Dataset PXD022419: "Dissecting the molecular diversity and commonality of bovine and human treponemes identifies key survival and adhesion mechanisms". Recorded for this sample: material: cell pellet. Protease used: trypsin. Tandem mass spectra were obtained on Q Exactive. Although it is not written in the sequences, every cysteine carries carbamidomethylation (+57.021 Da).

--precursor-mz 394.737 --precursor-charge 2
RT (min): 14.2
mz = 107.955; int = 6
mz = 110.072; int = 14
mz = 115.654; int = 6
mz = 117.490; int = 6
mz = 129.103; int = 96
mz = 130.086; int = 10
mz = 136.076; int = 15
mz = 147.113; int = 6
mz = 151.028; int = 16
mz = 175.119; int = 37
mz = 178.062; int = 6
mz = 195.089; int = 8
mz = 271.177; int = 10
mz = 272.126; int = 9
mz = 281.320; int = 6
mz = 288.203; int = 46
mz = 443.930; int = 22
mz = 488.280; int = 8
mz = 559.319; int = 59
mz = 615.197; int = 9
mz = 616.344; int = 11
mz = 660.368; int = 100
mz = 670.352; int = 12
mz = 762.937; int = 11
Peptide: KTAAELR - confident
PTMs: none
Chemical formula: C33H61N11O11
Monoisotopic mass: 787.4552 Da
Backbone bonds with an ion: 5 of 6
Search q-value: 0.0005
Observed mass: 787.459 Da
Order taken from the database: A4-E5
Assigned peaks:
| m/z | ion |
|---|---|
| 660.368 | y6 |
| 559.319 | y5 |
| 288.203 | y2 |
| 175.119 | y1 |
| 271.177 | y2-NH3 |
| 272.126 | int AAE |
| 488.280 | y4 |